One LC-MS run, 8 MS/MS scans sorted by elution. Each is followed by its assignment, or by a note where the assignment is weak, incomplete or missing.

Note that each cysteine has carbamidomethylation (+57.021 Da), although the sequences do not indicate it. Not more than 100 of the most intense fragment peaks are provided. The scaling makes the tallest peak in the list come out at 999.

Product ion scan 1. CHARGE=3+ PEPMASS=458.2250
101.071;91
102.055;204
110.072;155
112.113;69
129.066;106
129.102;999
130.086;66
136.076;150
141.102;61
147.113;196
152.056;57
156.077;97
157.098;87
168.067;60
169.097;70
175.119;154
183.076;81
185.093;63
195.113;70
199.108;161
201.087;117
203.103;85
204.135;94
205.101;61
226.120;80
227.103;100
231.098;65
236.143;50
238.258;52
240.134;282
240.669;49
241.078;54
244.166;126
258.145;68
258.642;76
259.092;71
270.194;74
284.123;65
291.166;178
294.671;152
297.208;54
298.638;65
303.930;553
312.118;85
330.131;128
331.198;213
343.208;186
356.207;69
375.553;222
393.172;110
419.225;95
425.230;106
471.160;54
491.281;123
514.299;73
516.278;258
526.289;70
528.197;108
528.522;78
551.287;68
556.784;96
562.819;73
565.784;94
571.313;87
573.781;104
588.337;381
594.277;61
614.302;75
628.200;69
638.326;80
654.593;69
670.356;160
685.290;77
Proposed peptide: PEGEDKEPSISGK
Match probability: 0.99
Close rivals: n/a
Modified residues: none | Theoretical neutral mass: 1371.6518 Da | Protein: Protein-glutamine gamma-glutamyltransferase E (Tgm3, Q08189) | Peptide ends: one end was not made by the enzyme
Fragment ions:
* 102.055 = immonium E
* 129.102 = y_1-H2O
* 130.086 = y_1-NH3
* 147.113 = y_1
* 199.108 = a_2
* 204.135 = y_2
* 227.103 = b_2
* 240.134 = internal ISG-H2O
* 258.145 = internal ISG
* 284.123 = b_3
* 291.166 = y_3
* 294.671 = y_6^2+
* 393.172 = b_7^2+
* 491.281 = y_5
* 528.197 = b_5
* 571.313 = y_6-NH3
* 573.781 = y_11^2+
* 588.337 = y_6

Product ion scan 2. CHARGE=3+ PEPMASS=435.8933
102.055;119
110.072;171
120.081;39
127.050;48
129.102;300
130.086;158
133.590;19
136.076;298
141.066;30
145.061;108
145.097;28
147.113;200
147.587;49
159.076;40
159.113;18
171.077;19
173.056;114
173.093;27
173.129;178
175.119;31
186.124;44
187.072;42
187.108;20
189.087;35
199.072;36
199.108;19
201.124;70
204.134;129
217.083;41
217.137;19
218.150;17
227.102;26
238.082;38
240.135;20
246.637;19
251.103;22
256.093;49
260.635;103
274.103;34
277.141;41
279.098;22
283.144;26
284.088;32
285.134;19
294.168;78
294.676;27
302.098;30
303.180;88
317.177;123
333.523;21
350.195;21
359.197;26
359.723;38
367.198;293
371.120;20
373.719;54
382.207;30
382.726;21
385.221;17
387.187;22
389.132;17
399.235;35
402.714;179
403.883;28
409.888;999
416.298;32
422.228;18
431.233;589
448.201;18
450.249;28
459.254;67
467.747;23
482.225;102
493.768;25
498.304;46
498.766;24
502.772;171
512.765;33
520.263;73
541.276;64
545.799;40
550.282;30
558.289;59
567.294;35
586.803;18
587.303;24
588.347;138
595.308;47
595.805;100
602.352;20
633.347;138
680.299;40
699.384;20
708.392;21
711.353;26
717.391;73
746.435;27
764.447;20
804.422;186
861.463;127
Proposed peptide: VERDSEGKEVR picked at isotope +2
Match probability: 0.50
Close rivals: n/a
Fragment ions:
* 102.055 = immonium E
* 175.119 = y_1
* 201.124 = a_2
* 285.134 = b_5-H2O^2+
* 294.676 = y_5^2+
* 350.195 = y_6-H2O^2+
* 359.197 = y_6^2+
* 385.221 = b_3
* 402.714 = y_7^2+
* 588.347 = y_5
* 699.384 = y_6-H2O
* 717.391 = y_6
* 804.422 = y_7

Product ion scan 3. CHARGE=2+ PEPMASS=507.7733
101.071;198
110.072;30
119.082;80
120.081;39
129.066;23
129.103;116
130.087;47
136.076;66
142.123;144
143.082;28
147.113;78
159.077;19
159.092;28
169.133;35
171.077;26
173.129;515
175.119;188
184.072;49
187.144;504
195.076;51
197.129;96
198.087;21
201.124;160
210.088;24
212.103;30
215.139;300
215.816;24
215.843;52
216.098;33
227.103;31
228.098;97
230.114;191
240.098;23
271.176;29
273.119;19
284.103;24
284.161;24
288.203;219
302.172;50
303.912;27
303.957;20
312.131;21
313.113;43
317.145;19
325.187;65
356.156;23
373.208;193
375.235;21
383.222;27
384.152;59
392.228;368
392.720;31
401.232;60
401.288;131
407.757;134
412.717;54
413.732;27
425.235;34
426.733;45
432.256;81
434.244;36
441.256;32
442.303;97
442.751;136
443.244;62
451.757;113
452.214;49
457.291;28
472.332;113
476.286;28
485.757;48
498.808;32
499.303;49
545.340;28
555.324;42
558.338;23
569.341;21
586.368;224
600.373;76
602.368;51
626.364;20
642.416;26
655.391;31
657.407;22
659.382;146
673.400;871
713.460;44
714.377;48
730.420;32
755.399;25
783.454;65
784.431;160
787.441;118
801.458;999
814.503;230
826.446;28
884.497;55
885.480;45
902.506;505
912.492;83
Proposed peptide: T[Dehydrated]SGGAGGLGSLR
Match probability: 0.25
Close rivals: TS[Dehydrated]GGAGGLGSLR (0.15)
Localization is not certain.
Fragment ions (best match):
* 143.082 = a_2
* 171.077 = b_2
* 175.119 = y_1
* 210.088 = b_3-H2O
* 228.098 = b_3
* 271.176 = y_2-NH3
* 288.203 = y_2
* 356.156 = b_5
* 375.235 = y_3
* 413.732 = y_10-H2O^2+
* 432.256 = y_4
* 545.340 = y_5
* 602.368 = y_6
* 659.382 = y_7
* 730.420 = y_8
* 787.441 = y_9
* 826.446 = y_10-H2O

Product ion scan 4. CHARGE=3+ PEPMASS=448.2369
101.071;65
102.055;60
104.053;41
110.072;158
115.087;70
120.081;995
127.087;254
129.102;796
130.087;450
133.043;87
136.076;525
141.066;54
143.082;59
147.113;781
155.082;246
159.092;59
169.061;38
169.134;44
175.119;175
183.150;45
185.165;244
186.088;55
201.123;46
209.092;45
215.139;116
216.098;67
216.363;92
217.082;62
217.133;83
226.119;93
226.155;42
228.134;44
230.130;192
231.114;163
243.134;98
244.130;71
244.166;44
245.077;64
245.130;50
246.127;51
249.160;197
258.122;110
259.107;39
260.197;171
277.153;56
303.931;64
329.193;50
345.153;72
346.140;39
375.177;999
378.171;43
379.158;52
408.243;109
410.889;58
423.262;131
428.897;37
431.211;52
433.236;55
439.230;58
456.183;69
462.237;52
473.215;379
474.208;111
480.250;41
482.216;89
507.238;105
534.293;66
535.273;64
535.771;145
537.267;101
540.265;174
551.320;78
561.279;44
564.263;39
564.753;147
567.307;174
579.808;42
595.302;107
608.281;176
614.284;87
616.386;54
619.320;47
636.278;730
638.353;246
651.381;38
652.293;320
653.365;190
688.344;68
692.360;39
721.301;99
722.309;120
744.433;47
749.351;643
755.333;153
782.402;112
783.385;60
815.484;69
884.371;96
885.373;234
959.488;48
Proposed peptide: WASQ[Deamidated]YLKIM[Oxidation]GK picked at isotope +1
Match probability: 0.20
Close rivals: WASQYLKIM[Oxidation]GK picked at isotope +2 (0.15)
Deamidation and a 13C precursor both add about 1 Da.
Fragment ions (best match):
* 104.053 = immonium M
* 129.102 = y_1-H2O
* 130.087 = y_1-NH3
* 136.076 = immonium Y
* 147.113 = y_1
* 159.092 = immonium W
* 230.130 = a_2
* 258.122 = b_2
* 345.153 = b_3
* 431.211 = b_7-NH3^2+
* 456.183 = b_4-H2O
* 561.279 = b_9-NH3^2+

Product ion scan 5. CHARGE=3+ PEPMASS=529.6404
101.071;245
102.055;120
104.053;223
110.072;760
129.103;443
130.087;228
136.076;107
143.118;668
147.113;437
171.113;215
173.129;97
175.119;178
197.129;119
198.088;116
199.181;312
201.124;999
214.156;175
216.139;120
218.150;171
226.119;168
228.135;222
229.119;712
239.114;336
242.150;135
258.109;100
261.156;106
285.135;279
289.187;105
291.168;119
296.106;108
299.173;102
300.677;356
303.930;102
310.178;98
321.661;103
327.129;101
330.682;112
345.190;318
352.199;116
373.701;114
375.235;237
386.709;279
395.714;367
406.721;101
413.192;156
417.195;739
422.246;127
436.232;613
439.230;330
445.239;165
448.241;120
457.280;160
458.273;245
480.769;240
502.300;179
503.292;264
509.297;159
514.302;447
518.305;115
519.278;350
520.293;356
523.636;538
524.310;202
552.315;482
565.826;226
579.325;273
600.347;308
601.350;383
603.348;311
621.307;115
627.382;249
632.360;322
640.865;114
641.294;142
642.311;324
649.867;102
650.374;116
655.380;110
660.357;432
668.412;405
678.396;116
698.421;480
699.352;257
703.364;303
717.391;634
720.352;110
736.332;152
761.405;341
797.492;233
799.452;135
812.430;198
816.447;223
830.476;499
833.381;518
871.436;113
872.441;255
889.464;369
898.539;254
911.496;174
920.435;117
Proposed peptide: QSGAIIHT[Dehydrated]VALGPAAAK
Match probability: 0.35
Close rivals: QS[Dehydrated]GAIIHTVALGPAAAK (0.20)
Localization is not certain.
Fragment ions (best match):
* 101.071 = a_1
* 110.072 = immonium H
* 129.103 = y_1-H2O
* 130.087 = y_1-NH3
* 147.113 = y_1
* 198.088 = b_2-H2O
* 201.124 = y_2-NH3
* 218.150 = y_2
* 226.119 = internal GPA
* 242.150 = internal GAI
* 289.187 = y_3
* 327.129 = b_4-NH3
* 345.190 = b_7-H2O^2+
* 386.709 = b_8-H2O^2+
* 395.714 = b_8^2+
* 439.230 = b_5-H2O
* 457.280 = y_5
* 480.769 = b_10^2+
* 509.297 = y_11^2+
* 514.302 = y_6
* 523.636 = precursor-H2O^3+
* 552.315 = b_6-H2O
* 565.826 = b_12^2+
* 627.382 = y_7
* 640.865 = b_14-H2O^2+
* 649.867 = b_14^2+
* 650.374 = b_14^2+ 13C
* 698.421 = y_8
* 797.492 = y_9

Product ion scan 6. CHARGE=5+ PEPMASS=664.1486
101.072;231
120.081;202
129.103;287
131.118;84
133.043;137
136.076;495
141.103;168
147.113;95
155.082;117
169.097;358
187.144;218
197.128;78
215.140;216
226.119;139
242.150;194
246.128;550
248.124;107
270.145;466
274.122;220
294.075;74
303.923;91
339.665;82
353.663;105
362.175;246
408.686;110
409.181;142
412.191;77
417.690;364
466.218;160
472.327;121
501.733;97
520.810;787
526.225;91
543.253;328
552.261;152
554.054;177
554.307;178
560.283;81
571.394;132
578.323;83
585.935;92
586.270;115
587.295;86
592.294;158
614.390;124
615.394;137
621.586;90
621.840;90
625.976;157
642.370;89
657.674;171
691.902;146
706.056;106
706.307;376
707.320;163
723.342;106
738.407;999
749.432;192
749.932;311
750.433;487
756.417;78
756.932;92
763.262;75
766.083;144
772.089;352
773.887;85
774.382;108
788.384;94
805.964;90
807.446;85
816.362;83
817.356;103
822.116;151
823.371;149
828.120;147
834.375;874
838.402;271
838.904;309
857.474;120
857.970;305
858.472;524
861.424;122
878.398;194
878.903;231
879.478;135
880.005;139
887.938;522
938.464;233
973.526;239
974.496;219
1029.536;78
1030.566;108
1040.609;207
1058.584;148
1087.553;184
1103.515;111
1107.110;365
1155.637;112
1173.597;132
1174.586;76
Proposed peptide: unknown

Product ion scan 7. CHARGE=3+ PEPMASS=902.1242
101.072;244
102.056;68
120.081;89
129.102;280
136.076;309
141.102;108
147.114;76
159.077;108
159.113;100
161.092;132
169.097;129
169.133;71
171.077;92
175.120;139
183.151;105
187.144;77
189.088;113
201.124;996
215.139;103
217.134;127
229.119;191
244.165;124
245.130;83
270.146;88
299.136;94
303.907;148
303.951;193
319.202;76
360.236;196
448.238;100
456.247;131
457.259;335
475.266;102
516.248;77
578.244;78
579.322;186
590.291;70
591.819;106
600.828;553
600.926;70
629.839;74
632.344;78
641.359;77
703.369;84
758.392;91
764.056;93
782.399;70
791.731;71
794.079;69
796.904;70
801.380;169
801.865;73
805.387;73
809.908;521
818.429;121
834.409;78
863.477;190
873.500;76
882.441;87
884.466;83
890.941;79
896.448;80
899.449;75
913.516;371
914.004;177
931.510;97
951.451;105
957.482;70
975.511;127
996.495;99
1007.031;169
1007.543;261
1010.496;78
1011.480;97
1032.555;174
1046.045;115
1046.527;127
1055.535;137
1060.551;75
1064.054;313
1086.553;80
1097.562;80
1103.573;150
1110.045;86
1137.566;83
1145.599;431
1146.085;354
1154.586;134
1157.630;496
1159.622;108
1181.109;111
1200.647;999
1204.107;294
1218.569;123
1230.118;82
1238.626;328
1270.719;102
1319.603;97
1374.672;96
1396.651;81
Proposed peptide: DIN[Deamidated]AYNGETPTEKLPFPIIDDKGR
Match probability: 0.90
Close rivals: n/a
Modified residues: deamidation on N3 | Theoretical neutral mass: 2703.3392 Da | Protein: Peroxiredoxin-6 (Prdx6, O08709)
Fragment ions:
* 102.056 = immonium E
* 120.081 = immonium F
* 136.076 = immonium Y
* 175.120 = y_1
* 201.124 = a_2
* 229.119 = b_2
* 360.236 = y_3
* 456.247 = internal PTEK
* 457.259 = y_8^2+
* 475.266 = y_4
* 578.244 = b_5
* 579.322 = y_10^2+
* 590.291 = y_5
* 703.369 = y_6
* 863.477 = y_15^2+
* 896.448 = precursor-NH3^3+
* 913.516 = y_8
* 914.004 = y_16^2+
* 1007.031 = y_18^2+
* 1055.535 = y_19-NH3^2+
* 1064.054 = y_19^2+
* 1145.599 = y_20^2+
* 1157.630 = y_10
* 1181.109 = y_21^2+
* 1230.118 = y_22-NH3^2+
* 1238.626 = y_22^2+
* 1270.719 = y_11

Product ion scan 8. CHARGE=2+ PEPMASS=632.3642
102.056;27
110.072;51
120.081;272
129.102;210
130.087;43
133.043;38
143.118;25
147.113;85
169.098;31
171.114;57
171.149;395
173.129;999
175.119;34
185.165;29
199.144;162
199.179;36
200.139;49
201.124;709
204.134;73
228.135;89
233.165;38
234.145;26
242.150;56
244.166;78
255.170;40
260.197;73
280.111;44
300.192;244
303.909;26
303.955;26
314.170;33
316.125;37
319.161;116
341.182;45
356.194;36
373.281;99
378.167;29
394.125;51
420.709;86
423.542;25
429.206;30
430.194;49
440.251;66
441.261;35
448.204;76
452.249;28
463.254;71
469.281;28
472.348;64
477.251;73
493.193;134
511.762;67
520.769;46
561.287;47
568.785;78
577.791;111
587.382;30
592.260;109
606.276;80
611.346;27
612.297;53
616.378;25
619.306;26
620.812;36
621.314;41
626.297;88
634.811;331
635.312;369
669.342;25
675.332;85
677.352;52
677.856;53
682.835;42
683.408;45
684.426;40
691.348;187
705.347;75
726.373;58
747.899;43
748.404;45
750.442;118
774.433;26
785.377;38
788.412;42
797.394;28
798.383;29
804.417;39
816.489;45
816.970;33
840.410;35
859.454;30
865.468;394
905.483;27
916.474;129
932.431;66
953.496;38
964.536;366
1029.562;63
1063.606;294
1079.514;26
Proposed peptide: SIVVDYDVILK
Match probability: 0.99
Close rivals: n/a
Modified residues: none | Theoretical neutral mass: 1262.7122 Da | Protein: Mucin 17, cell surface associated (Muc17, E9PWP7) | Peptide ends: one end was not made by the enzyme
Fragment ions:
* 129.102 = y_1-H2O
* 130.087 = y_1-NH3
* 147.113 = y_1
* 173.129 = a_2
* 201.124 = b_2
* 260.197 = y_2
* 300.192 = b_3
* 314.170 = internal VVD
* 373.281 = y_3
* 378.167 = internal VDY
* 394.125 = internal DYD
* 472.348 = y_4
* 493.193 = internal VDYD
* 587.382 = y_5
* 677.352 = b_6
* 750.442 = y_6
* 865.468 = y_7
* 964.536 = y_8
* 1063.606 = y_9

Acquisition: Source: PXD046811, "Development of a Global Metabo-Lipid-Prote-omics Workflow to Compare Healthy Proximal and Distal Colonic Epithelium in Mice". Sampled organism(s): Mus musculus. Digestion was done with trypsin. Recorded with HCD fragmentation (instrument: Q Exactive HF-X).